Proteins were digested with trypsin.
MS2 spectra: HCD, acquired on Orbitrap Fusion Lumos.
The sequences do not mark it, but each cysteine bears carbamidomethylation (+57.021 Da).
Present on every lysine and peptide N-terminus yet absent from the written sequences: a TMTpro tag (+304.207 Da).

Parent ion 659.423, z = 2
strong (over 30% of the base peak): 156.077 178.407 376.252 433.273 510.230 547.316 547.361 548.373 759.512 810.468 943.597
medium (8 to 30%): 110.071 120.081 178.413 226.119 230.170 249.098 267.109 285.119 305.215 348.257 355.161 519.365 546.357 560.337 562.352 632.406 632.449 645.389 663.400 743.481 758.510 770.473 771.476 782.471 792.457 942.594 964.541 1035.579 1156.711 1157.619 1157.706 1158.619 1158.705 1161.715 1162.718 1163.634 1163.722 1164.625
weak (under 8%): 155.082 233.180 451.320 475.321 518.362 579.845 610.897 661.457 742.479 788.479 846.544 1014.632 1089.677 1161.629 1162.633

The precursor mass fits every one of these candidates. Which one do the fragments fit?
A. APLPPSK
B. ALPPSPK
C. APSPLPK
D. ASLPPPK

C
The b and y ions that match come to 3 for A, 5 for B, 8 for C and 6 for D.

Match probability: 98%
Peak assignments: 305.22 is whole tag, 348.26 is a1+, 376.25 is b1+, 451.32 is y1+, 548.37 is y2+, 560.34 is b3+, 661.46 is y3+, 742.48 is a5+, 758.51 is y4+, 770.47 is b5+, 942.59 is y6+